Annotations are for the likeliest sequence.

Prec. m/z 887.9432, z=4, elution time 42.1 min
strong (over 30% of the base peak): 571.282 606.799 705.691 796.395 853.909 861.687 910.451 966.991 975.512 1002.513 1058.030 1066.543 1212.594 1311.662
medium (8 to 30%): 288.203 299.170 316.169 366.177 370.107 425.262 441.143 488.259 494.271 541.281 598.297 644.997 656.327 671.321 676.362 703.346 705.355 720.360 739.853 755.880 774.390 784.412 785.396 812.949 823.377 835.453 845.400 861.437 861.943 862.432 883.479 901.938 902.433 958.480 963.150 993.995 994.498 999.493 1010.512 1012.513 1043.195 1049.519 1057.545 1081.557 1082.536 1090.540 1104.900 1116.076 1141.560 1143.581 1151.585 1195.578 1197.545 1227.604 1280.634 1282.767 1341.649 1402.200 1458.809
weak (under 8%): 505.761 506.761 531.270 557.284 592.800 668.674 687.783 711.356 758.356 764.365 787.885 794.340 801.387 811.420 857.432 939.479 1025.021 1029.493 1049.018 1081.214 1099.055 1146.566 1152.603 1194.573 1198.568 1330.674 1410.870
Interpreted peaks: y2 +LR = 288.203, y3 +H = 425.262, y5 +NH = 676.362, y7 +GE = 862.432, y8 +L = 975.512, y8++ = 488.259, y9 +D = 1090.540, y10 +H = 1227.604, y11 +N = 1341.649, y11++ = 671.321, y12++ +H = 739.853, y13++ +L = 796.395, y13+++ = 531.270, y14++ +D = 853.909, y15++ +I = 910.451, y16++ +L = 966.991, y16+++ = 644.997, y17++ +A = 1002.513, y17+++ = 668.674, y18++ +Q = 1066.543, y18+++ = 711.356, y19++ +V = 1116.076, y20++ +A = 1151.585, y22++ +EE = 1280.634, y25++ +GSV = 1402.200, y7-NH3 = 845.400, y13-NH3++ = 787.885, y15-NH3++ = 901.938, y17-NH3++ = 993.995, y18-H2O++ = 1057.545, y18-NH3++ = 1058.030, internal AVQ = 299.170, internal DLH = 366.177, y15-NH3++ isotope = 902.433, y17-NH3++ isotope = 994.498
Leading candidate: (ac)-MALIQM(ox)GSVEEAVQALIDLHNHDLGENHHLR
Estimated confidence: likely
Lower-ranked matches: (ac)-M(ox)ALIQMGSVEEAVQALIDLHNHDLGENHHLR (unlikely)
The site of the modification is ambiguous.
Protein match: Polypyrimidine tract-binding protein 1 (PTBP1, P26599) | Protein positions: 519-549 | Taxon: Homo sapiens | Observed mass: 3547.744 Da

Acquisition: Species: Homo sapiens. The sample: run type: fraction series; strain: Hep3B; material: cells; health: hepatocellular carcinoma; method: Q Exactive, data-dependent LC-MS/MS; fraction: fraction 15. Fragmentation by HCD.